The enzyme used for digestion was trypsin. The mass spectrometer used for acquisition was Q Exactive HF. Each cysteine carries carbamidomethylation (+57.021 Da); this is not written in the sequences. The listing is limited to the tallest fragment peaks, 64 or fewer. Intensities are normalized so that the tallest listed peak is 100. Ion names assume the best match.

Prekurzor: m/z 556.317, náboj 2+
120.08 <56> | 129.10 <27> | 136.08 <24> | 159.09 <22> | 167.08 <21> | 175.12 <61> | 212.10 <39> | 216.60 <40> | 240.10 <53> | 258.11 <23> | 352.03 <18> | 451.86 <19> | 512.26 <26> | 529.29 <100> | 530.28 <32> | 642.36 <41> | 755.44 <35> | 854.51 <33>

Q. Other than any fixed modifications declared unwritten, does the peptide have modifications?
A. Modifications to report: none.

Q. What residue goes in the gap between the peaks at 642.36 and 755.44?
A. gap=113.08; residue=leucine or isoleucine (L/I); residue mass=113.08

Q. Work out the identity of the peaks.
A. y1 = 175.12; y4 = 529.29; y5 = 642.36; y6 = 755.44; y7 = 854.51; b2 = 258.11; y4-NH3 = 512.26; b2-H2O = 240.10; imm(W) = 159.09

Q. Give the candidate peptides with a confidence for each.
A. QEVLLPAWR
Conf.: secure, 99%
Alternatives: nothing close

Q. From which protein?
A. Adenylosuccinate lyase (purB, B4EVG0, Proteus mirabilis), residues 140 to 148.

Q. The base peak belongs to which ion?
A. The ion at m/z 529.29 is y4, corresponding to the last 4 residues (PAWR), charge 1+.

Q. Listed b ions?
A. b2.